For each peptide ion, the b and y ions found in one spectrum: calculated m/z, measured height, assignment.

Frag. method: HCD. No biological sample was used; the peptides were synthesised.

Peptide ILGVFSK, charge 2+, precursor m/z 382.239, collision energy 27
147.1128[5.0%] y1
227.1754[13.0%] b2
234.1448[21.0%] y2
284.1969[2.0%] b3
325.6972[1.0%] y6²⁺
381.2133[24.0%] y3
480.2816[4.0%] y4
537.3031[100.0%] y5
650.3872[57.0%] y6

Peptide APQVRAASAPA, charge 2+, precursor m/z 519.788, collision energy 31
169.0972[5.0%] b2
187.1077[100.0%] y2
258.1448[5.0%] y3
297.1557[1.0%] b3
312.1848[2.0%] b6²⁺
391.2194[5.0%] b8²⁺
396.2242[1.0%] b4
426.7379[5.0%] b9²⁺
475.2643[2.0%] b10²⁺
484.2696[8.0%] y10²⁺
552.3253[2.0%] b5
623.3624[4.0%] b6
643.3522[3.0%] y7
694.3995[4.0%] b7
742.4206[4.0%] y8
781.4315[14.0%] b8
852.4686[63.0%] b9
870.4792[6.0%] y9

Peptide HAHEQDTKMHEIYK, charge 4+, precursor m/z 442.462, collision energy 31
147.1128[83.0%] y1
173.5847[31.0%] b3²⁺
209.1033[100.0%] b2
238.1060[27.0%] b4²⁺
240.1016[10.0%] b6³⁺
302.1353[54.0%] b5²⁺
310.1761[75.0%] y2
345.1845[31.0%] y5²⁺
346.1622[55.0%] b3
350.5198[10.0%] y8³⁺
359.6488[57.0%] b6²⁺
405.8490[31.0%] b10³⁺
410.1726[9.0%] b7²⁺
410.7047[15.0%] y6²⁺
423.2602[27.0%] y3
448.8632[90.0%] b11³⁺
474.2201[8.0%] b8²⁺
474.7522[13.0%] y7²⁺
475.2048[38.0%] b4
486.5579[29.0%] b12³⁺
520.2488[11.0%] y12³⁺
525.2761[44.0%] y8²⁺
539.7404[7.0%] b9²⁺
540.9123[10.0%] b13³⁺
543.9279[13.0%] y13³⁺
552.3028[41.0%] y4
582.7896[30.0%] y9²⁺
603.2634[7.0%] b5
608.2698[16.0%] b10²⁺
646.8188[13.0%] y10²⁺
672.7911[56.0%] b11²⁺
689.3617[35.0%] y5
711.3401[4.0%] y11²⁺
718.2903[23.0%] b6
729.3331[19.0%] b12²⁺
819.3380[8.0%] b7
820.4022[34.0%] y6
948.4971[8.0%] y7

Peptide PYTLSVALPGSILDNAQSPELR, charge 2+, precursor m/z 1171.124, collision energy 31
175.1190[4.0%] y1
261.1234[14.0%] b2
288.2030[5.0%] y2
362.1711[28.0%] b3
475.2551[12.0%] b4
514.2984[8.0%] y4
562.2871[9.0%] b5
601.3304[6.0%] y5
661.3555[5.0%] b6
729.3890[3.0%] y6
732.3926[13.0%] b7
748.8888[3.0%] y14²⁺
800.4261[3.0%] y7
845.4767[4.0%] b8
914.4690[21.0%] y8
1029.4960[5.0%] y9
1142.5801[6.0%] y10
1255.6641[3.0%] y11
1342.6962[3.0%] y12
1399.7175[5.0%] y13
1496.7704[100.0%] y14
1609.8544[11.0%] y15
1680.8915[17.0%] y16
1779.9600[3.0%] y17
1866.9919[4.0%] y18

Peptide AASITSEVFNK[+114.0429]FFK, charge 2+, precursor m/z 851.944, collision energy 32
143.0815[15.0%] b2
147.1128[17.0%] y1
230.1135[49.0%] b3
294.1812[15.0%] y2
441.2496[9.0%] y3
444.2453[13.0%] b5
683.3875[17.0%] y4
797.4304[30.0%] y5
944.4988[67.0%] y6
1043.5673[47.0%] y7
1172.6099[29.0%] y8
1259.6418[64.0%] y9
1360.6896[100.0%] y10

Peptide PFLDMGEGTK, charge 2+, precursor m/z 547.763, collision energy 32
147.1128[10.0%] y1
245.1284[75.0%] b2
248.1605[6.0%] y2
305.1819[28.0%] y3
358.2125[9.0%] b3
434.2245[7.0%] y4
473.2395[14.0%] b4
491.2460[22.0%] y5
499.2366[1.0%] y9²⁺
604.2800[5.0%] b5
622.2865[42.0%] y6
737.3134[53.0%] y7
790.3440[1.0%] b7
850.3975[100.0%] y8
997.4659[62.0%] y9

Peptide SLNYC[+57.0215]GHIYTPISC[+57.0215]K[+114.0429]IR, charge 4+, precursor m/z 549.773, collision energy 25
175.1190[9.0%] y1
201.1234[40.0%] b2
288.2030[13.0%] y2
315.1663[5.0%] b3
345.6894[5.0%] y4²⁺
389.2054[23.0%] y5²⁺
478.2296[2.0%] b4
494.2738[53.0%] y7²⁺
530.3409[14.0%] y3
554.7477[3.0%] b9²⁺
573.6204[3.0%] y13³⁺
605.2715[17.0%] b10²⁺
626.3293[2.0%] y9²⁺
627.9748[23.0%] y14³⁺
653.7979[9.0%] b11²⁺
665.9891[60.0%] y15³⁺
690.3716[31.0%] y4
703.6838[2.0%] y16³⁺
710.3399[4.0%] b12²⁺
777.4036[100.0%] y5
779.9116[5.0%] y12²⁺
859.9269[18.0%] y13²⁺
890.4877[11.0%] y6
941.4586[4.0%] y14²⁺
987.5404[20.0%] y7
1088.5881[2.0%] y8
1209.5358[4.0%] b10

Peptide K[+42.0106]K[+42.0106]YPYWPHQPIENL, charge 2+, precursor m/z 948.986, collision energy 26
246.1448[3.0%] y2
341.2183[100.0%] b2
375.1874[2.0%] y3
504.2816[93.0%] b3
585.3243[22.0%] y5
656.8273[7.0%] b9²⁺
697.3486[5.0%] y11²⁺
713.3828[8.0%] y6
761.8957[10.0%] b11²⁺
764.3978[10.0%] b5
778.8802[6.0%] y12²⁺
826.4170[7.0%] b12²⁺
850.4418[8.0%] y7
883.4385[9.0%] b13²⁺
947.4945[54.0%] y8
950.4771[21.0%] b6
1133.5739[14.0%] y9
1184.5887[2.0%] b8
1296.6372[3.0%] y10
1312.6473[15.0%] b9
1393.6899[77.0%] y11
1522.7842[5.0%] b11
1556.7533[36.0%] y12

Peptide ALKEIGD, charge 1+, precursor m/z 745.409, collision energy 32
185.1284[4.0%] b2
191.0663[4.0%] y2
304.1503[2.0%] y3
313.2234[26.0%] b3
433.1929[3.0%] y4
442.2660[100.0%] b4
555.3501[41.0%] b5
561.2878[27.0%] y5
612.3715[6.0%] b6
674.3719[3.0%] y6